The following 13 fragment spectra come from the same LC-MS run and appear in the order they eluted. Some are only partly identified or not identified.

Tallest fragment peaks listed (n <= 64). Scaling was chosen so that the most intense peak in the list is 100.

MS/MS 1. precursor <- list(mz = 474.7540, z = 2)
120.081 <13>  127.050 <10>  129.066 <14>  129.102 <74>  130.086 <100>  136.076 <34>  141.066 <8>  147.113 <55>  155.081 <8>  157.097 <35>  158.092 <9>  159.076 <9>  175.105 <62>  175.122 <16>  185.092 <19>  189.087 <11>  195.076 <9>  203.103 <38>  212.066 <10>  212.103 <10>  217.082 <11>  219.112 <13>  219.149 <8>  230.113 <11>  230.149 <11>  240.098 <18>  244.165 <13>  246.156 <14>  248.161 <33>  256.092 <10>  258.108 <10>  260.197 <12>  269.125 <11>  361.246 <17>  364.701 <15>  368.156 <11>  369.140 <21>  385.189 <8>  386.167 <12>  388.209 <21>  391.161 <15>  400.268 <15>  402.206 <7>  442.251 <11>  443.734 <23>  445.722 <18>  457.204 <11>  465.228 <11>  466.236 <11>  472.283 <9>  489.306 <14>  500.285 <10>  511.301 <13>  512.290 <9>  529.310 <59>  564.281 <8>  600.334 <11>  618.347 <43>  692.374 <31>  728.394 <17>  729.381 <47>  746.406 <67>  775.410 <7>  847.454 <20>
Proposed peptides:
  TTQEQLTK (confident, 99%)
Peak annotations: 130.086 y1-17, 129.102 y1-18, 746.406 y6, 147.113 y1, 729.381 y6-17, 618.347 y5, 203.103 b2, 248.161 y2, 847.454 y7, 185.092 b2-18, 240.098 internal-QE-18, 728.394 y6-18, 361.246 y3, 364.701 y6-18^2+, 489.306 y4, 386.167 internal-QEQ, 230.113 internal-TQ, 600.334 y5-18, 230.149 y2-18, 368.156 internal-QEQ-18, 258.108 internal-QE, 212.103 internal-TQ-18

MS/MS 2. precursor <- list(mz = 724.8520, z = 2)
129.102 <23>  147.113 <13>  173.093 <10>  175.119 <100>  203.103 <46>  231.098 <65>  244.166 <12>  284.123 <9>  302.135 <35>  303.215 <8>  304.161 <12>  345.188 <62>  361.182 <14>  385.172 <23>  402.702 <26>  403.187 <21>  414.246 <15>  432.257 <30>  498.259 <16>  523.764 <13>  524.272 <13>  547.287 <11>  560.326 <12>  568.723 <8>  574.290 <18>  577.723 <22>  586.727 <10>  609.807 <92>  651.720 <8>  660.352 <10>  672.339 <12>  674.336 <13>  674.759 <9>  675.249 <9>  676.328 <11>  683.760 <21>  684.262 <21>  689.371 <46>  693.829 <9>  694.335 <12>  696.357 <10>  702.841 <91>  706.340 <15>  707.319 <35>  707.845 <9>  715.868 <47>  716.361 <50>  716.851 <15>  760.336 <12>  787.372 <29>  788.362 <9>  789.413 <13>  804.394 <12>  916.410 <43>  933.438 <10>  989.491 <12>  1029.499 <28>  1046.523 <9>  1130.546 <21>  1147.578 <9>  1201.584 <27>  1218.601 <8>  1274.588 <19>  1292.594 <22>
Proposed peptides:
  TEATLEDEQTRR (confident, 99%)
Peak annotations: 175.119 y1, 609.807 y10^2+, 231.098 b2, 689.371 y5, 203.103 a2, 916.410 y7-17, 302.135 b3, 787.372 y6-17, 1029.499 y8-17, 1201.584 y10-17, 402.702 y6^2+, 385.172 b4-18, 1130.546 y9-17, 403.187 b4, 1274.588 b11, 574.290 y9^2+, 498.259 b5-18, 674.336 y11^2+, 523.764 y8^2+, 760.336 b7, 672.339 y5-17, 560.326 y4, 804.394 y6, 173.093 internal-AT, 933.438 y7, 284.123 b3-18, 1046.523 y8, 1147.578 y9, 1218.601 y10

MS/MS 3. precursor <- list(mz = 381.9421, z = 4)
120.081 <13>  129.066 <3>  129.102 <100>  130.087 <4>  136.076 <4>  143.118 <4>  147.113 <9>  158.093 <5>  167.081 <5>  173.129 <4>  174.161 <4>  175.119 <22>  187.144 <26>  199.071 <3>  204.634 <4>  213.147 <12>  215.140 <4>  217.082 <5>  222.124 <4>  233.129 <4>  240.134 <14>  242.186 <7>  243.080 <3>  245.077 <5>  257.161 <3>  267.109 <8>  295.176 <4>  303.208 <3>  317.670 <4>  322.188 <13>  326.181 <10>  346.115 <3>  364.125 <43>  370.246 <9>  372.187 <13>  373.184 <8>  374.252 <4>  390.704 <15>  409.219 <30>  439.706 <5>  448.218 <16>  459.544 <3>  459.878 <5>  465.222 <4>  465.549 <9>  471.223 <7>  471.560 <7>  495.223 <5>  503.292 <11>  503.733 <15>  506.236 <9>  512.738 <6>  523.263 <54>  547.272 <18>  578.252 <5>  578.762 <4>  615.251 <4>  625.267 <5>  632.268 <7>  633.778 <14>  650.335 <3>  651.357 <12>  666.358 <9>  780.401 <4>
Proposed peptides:
  LKQMEDEKNSFR (confident, 99%)
Peak annotations: 523.263 y4, 409.219 y3, 175.119 y1, 448.218 y7^2+, 503.733 y8-18^2+, 390.704 y6^2+, 633.778 y10-17^2+, 372.187 internal-EKN, 120.081 imm(F), 322.188 y2, 651.357 y5, 326.181 y5^2+, 370.246 b3, 506.236 y4-17, 373.184 b6^2+, 471.560 y11^3+ M+1, 242.186 b2, 471.223 y11^3+, 512.738 y8^2+, 158.093 y1-17, 217.082 internal-ED-28, 439.706 y7-17^2+, 245.077 internal-ED, 317.670 y5-17^2+, 780.401 y6, 257.161 internal-KQ

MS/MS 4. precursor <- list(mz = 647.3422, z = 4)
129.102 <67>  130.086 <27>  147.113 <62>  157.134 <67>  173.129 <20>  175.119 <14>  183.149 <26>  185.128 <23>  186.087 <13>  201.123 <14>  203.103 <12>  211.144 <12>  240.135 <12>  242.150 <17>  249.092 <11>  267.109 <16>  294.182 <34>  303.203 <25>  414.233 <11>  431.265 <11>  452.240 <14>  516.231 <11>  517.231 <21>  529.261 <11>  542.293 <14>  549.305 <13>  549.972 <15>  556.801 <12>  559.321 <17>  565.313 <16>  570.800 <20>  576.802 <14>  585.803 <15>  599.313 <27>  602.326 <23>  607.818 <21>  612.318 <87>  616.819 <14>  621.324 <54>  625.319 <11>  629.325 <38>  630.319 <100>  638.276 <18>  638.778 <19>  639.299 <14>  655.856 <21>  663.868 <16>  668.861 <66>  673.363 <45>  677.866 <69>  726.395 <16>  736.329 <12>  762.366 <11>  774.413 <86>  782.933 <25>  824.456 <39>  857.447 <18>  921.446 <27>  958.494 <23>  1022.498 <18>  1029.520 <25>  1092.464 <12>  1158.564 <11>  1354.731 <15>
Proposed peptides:
  ALGSHVIHSTHTLPLTM[Oxidation]TNQQGVK (confident, 99%)
Peak annotations: 612.318 b12-18^2+, 774.413 y7, 677.866 b13^2+, 129.102 y1-18, 157.134 a2, 668.861 b13-18^2+, 147.113 y1, 621.324 b12^2+, 673.363 y6, 824.456 b16-18^2+, 921.446 y8, 130.086 y1-17, 183.149 internal-LP-28, 782.933 b15^2+, 303.203 y3, 185.128 b2, 958.494 y9-64, 607.818 y11-18^2+, 570.800 b11^2+, 857.447 y8-64, 1022.498 y9, 242.150 b3, 559.321 y5, 726.395 b14^2+, 565.313 b6, 1354.731 b13, 616.819 y11^2+, 542.293 y5-17, 186.087 internal-QG, 211.144 internal-LP, 431.265 y4, 249.092 internal-TM[Oxidation], 414.233 y4-17

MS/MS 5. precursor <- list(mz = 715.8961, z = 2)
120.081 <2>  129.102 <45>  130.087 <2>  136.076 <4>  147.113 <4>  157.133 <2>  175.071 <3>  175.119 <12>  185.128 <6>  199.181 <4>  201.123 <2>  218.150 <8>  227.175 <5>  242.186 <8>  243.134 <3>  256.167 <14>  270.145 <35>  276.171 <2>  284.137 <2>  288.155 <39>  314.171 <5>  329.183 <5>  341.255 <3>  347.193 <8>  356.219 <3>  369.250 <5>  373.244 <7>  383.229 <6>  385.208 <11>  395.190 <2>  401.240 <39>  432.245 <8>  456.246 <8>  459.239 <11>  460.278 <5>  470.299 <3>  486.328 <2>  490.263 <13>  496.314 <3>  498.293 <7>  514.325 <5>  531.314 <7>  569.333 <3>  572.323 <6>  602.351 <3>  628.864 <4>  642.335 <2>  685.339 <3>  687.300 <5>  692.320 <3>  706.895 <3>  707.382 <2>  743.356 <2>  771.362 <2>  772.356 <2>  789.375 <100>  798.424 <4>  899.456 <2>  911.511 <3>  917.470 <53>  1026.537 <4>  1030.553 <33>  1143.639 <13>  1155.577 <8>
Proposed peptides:
  SSILIKPSDSVER (confident, 99%)
Peak annotations: 789.375 y7, 917.470 y8, 288.155 b3, 401.240 b4, 270.145 b3-18, 1030.553 y9, 490.263 y4, 1143.639 y10, 175.119 y1, 459.239 y8^2+, 242.186 internal-IK, 373.244 a4, 383.229 b4-18, 572.323 y10^2+, 227.175 internal-IL, 514.325 b5, 199.181 internal-IL-28, 628.864 y11^2+, 175.071 b2, 692.320 y6, 496.314 b5-18, 706.895 p-18^2+, 486.328 a5, 899.456 y8-18, 707.382 p-17^2+, 201.123 internal-SI, 771.362 y7-18, 395.190 y7^2+

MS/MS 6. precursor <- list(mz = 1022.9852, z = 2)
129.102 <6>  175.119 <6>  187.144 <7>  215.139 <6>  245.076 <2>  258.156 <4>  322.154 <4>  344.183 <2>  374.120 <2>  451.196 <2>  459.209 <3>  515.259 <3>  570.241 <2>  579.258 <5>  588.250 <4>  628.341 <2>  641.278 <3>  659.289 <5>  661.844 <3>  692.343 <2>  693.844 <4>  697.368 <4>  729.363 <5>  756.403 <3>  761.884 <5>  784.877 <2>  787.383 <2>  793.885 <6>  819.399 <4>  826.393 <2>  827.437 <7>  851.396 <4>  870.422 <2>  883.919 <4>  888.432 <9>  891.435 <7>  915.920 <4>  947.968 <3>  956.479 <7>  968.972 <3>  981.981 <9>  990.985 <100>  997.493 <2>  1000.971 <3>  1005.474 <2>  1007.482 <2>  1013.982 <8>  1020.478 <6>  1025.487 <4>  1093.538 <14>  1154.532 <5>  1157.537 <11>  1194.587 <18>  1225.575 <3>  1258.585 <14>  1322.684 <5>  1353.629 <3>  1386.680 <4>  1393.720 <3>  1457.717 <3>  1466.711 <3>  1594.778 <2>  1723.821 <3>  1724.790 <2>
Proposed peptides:
  TLEDEAKTHEAQIQEM[Oxidation]R (confident, 99%)
Peak annotations: 990.985 p-64^2+, 1194.587 y10-64, 1258.585 y10, 1093.538 y9-64, 1157.537 y9, 888.432 b8, 1013.982 p-18^2+, 891.435 y7, 187.144 a2, 956.479 y8-64, 827.437 y7-64, 1020.478 y8, 215.139 b2, 793.885 y13^2+, 175.119 y1, 1154.532 b10, 1322.684 y11-64, 729.363 y12^2+, 659.289 b6, 579.258 y4, 761.884 y13-64^2+, 851.396 y14^2+, 883.919 y15-64^2+, 1386.680 y11, 258.156 y2-64, 697.368 y12-64^2+, 322.154 y2, 588.250 b5, 819.399 y14-64^2+, 1025.487 b9, 693.844 y11^2+, 915.920 y15^2+, 641.278 b6-18, 1723.821 b15, 459.209 b4, 1466.711 b13, 1353.629 b12, 1393.720 y12-64, 1225.575 b11, 515.259 y4-64, 756.403 y6-64, 1457.717 y12, 661.844 y11-64^2+, 787.383 b7, 870.422 b8-18, 628.341 y5-64, 692.343 y5, 570.241 b5-18, 374.120 internal-EDE, 1007.482 b9-18, 1594.778 b14, 344.183 b3, 784.877 y13-18^2+, 997.493 a9, 451.196 y3, 245.076 internal-ED

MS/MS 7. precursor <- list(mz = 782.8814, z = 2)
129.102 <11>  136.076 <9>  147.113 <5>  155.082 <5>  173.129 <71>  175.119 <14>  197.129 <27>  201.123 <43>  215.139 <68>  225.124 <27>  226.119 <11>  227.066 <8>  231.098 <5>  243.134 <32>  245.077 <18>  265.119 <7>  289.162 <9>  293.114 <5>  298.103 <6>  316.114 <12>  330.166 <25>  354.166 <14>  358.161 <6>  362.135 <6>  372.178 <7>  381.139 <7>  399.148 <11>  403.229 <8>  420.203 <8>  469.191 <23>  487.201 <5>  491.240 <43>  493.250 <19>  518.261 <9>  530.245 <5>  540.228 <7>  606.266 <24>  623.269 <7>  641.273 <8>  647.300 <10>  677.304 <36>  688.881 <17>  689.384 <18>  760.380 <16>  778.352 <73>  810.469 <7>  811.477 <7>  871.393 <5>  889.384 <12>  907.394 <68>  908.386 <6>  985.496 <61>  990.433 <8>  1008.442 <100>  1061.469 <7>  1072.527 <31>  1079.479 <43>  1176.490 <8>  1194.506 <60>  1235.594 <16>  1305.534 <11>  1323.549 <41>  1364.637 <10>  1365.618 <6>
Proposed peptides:
  SIEYSPQLEDANAK (confident, 99%)
Peak annotations: 173.129 a2, 985.496 y9, 201.123 b2, 677.304 b6, 1072.527 y10, 330.166 b3, 493.250 y9^2+, 1235.594 y11, 760.380 y7, 316.114 internal-EDA, 129.102 y1-18, 1364.637 y12, 647.300 y6, 136.076 imm(Y), 518.261 y5, 403.229 y4, 372.178 y7-17^2+, 298.103 internal-EDA-18, 358.161 internal-LED, 147.113 y1

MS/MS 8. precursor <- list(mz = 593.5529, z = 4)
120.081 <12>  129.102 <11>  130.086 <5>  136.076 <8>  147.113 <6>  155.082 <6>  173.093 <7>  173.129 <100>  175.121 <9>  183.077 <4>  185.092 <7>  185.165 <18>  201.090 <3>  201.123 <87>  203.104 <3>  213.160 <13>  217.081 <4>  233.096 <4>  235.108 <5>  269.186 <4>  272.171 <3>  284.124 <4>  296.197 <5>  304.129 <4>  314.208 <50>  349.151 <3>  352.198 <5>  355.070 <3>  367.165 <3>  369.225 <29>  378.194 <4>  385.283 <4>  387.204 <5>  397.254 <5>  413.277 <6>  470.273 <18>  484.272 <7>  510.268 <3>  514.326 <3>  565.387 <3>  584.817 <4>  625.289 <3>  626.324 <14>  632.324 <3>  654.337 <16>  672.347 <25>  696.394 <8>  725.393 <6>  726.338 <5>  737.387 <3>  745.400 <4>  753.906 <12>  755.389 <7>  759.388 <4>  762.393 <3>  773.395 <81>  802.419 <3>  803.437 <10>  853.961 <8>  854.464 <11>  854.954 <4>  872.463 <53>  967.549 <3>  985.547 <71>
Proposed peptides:
  EATTDFTVDARPLTQVGGDHIK (probable, 90%)
Peak annotations: 626.324 y6, 753.906 y14^2+, 120.081 imm(F), 129.102 y1-18, 854.464 y16^2+ M+1, 803.437 y15^2+, 853.961 y16^2+, 696.394 y13^2+, 173.093 a2, 725.393 y7, 147.113 y1, 130.086 y1-17, 397.254 y3, 284.124 b3-18, 745.400 y14-17^2+, 183.077 b2-18, 201.090 b2

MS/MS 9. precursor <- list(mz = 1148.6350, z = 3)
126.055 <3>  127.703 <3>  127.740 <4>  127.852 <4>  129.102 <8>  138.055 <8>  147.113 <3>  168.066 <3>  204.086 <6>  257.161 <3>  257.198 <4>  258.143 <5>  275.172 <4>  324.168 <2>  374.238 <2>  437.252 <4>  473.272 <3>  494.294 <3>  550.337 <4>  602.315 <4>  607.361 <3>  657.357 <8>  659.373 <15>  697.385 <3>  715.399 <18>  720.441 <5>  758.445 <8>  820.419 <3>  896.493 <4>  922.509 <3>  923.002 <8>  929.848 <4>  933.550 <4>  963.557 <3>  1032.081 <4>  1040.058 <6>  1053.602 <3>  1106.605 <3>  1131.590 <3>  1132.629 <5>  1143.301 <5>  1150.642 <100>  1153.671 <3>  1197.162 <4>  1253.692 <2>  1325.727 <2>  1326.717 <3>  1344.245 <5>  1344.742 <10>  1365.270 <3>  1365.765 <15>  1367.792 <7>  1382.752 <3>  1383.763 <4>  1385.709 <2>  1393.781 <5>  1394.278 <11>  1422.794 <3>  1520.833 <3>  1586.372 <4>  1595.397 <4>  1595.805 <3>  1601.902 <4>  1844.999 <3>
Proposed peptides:
  KKTDELPQLVTLPHPNLHGPEILDVPSTVQK (probable, 90%)
Peak annotations: 715.399 b6, 659.373 y6, 129.102 b2^2+, 758.445 y7, 258.143 y2-17, 257.198 b2, 275.172 y2, 1383.763 y13 M+1, 602.315 b5, 257.161 y2-18, 1053.602 b9, 1382.752 y13, 473.272 b4, 147.113 y1, 1365.270 y25^2+, 697.385 b6-18, 922.509 y17^2+, 1325.727 y12, 374.238 y3

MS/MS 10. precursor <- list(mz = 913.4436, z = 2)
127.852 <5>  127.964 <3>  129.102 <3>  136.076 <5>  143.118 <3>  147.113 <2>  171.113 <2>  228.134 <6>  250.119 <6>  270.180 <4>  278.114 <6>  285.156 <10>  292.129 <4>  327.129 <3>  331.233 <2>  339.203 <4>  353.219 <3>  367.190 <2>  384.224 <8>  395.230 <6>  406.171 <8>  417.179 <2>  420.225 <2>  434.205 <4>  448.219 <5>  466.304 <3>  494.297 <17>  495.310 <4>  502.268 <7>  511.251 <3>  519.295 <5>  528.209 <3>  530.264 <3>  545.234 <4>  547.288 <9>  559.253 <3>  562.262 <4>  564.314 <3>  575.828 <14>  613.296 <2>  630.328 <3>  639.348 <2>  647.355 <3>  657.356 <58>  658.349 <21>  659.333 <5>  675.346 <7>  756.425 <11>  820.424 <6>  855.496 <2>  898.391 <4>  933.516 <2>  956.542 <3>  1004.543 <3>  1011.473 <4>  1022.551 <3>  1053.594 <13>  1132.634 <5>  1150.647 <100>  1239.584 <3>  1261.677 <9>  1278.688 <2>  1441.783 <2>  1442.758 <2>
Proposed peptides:
  TDLEKDIISDTSGEFR (possible, 60%)
  another sequence or form (possible, 40%)
Peak annotations: 675.346 y12-18^2+, 434.205 y3-17, 898.391 y8, 1011.473 y9, 1239.584 y11

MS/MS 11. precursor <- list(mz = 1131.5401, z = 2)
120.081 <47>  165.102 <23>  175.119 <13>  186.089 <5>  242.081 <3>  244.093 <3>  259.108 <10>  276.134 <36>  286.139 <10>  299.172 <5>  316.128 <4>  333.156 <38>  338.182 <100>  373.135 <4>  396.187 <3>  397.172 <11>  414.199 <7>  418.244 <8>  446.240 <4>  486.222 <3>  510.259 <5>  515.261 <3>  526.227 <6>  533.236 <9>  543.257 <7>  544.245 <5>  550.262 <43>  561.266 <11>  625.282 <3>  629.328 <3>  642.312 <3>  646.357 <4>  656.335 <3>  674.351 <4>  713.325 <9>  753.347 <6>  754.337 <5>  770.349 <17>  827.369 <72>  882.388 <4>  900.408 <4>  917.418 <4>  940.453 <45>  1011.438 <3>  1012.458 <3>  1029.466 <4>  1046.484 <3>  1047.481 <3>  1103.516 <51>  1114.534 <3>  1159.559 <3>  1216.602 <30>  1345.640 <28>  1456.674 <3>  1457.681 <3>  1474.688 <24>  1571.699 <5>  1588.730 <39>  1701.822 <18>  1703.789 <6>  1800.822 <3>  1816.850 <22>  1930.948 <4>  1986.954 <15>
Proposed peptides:
  FQGLDLNEELYLGGYPDYR (confident, 99%)
Peak annotations: 338.182 y2, 827.369 y7, 1103.516 y9, 120.081 imm(F), 940.453 y8, 550.262 y4, 1588.730 y13, 333.156 b3, 276.134 b2, 1216.602 y10, 1345.640 y11, 1474.688 y12, 1816.850 y15, 1701.822 y14, 770.349 y6, 1986.954 y17, 175.119 y1, 561.266 b5, 259.108 b2-17, 286.139 internal-GLD, 713.325 y5, 533.236 y4-17, 418.244 a4, 414.199 internal-QGLD, 543.257 b5-18, 544.245 b5-17, 1571.699 y13-17, 186.089 internal-QG, 299.172 internal-QGL, 373.135 internal-NEE, 900.408 b8-17, 446.240 b4, 316.128 b3-17, 674.351 b6, 646.357 a6, 244.093 internal-NE, 486.222 internal-LNEE, 1457.681 y12-18 M+1, 1456.674 y12-18, 1047.481 b9 M+1, 1159.559 b10, 1046.484 b9, 656.335 b6-18

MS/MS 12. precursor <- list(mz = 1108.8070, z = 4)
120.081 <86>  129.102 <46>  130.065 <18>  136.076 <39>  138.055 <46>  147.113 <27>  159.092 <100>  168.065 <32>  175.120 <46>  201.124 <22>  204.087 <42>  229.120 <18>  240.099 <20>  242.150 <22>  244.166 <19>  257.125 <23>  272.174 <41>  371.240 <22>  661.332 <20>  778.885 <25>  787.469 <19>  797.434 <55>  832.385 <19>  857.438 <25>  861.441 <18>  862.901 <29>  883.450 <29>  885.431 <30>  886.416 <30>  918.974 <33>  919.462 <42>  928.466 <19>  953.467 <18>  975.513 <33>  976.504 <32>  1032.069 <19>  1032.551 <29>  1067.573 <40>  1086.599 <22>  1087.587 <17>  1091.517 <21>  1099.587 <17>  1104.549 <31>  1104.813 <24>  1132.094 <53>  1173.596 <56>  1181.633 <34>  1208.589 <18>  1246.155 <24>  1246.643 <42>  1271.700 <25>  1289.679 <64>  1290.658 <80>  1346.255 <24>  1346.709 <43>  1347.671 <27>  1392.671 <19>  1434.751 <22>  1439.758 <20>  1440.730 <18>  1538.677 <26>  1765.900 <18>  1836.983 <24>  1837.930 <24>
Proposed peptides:
  QQNFNTGIKDFDFWLSEVEALLASEDYGKDLASVNNLLK (probable, 90%)
Peak annotations: 159.092 imm(W), 120.081 imm(F), 1289.679 y24^2+, 1132.094 y21^2+, 129.102 y1-18, 1067.573 y20^2+, 136.076 imm(Y), 1181.633 y22^2+, 975.513 y18^2+, 918.974 y17^2+, 1104.549 p-17^4+, 886.416 b8-17, 885.431 b8-18, 862.901 b14-17^2+, 883.450 y16^2+, 147.113 y1, 1538.677 b13-17, 1246.155 y23^2+, 257.125 b2, 201.124 internal-LS, 240.099 b2-17, 1032.069 y19^2+, 244.166 y4^2+, 787.469 y7, 1765.900 y16, 229.120 internal-EV

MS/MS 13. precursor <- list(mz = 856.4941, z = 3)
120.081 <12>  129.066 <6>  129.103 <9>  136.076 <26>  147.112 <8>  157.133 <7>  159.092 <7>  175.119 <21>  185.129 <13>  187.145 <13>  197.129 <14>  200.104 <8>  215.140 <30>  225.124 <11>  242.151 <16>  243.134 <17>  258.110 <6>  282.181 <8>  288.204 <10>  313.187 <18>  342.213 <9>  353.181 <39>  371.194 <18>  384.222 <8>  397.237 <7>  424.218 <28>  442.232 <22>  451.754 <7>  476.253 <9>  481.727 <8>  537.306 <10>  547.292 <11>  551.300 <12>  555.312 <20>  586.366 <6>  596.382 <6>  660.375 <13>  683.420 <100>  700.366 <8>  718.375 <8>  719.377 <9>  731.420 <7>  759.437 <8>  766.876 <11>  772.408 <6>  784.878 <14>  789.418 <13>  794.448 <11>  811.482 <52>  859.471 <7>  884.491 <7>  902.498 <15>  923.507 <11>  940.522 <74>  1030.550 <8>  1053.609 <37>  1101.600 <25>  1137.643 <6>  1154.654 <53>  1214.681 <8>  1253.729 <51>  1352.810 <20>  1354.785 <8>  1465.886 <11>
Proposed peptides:
  ELQALYALQALVVTLEQPANLLR via the M+1 peak (probable, 90%)
Peak annotations: 683.420 y6, 940.522 y8, 1154.654 y10, 811.482 y7, 1253.729 y11, 353.181 b3-18, 1053.609 y9, 215.140 a2, 424.218 b4-18, 136.076 imm(Y), 1101.600 b10, 442.232 b4, 175.119 y1, 1352.810 y12, 555.312 b5, 313.187 internal-LQA, 371.194 b3, 243.134 b2, 242.151 internal-LQ, 902.498 b8, 789.418 b7, 185.129 internal-AL, 923.507 y8-17, 225.124 b2-18, 1465.886 y13, 794.448 y7-17, 537.306 b5-18, 288.204 y2, 719.377 b6 M+1, 476.253 internal-QALY, 342.213 y6^2+, 200.104 internal-QA, 718.375 b6, 700.366 b6-18, 1214.681 b11, 1030.550 b9, 157.133 internal-AL-28, 884.491 b8-18, 258.110 internal-EQ, 1137.643 y10-17, 586.366 y5

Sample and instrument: Experimental condition: strain: H9c2. Digestion enzyme: trypsin. These are HCD spectra.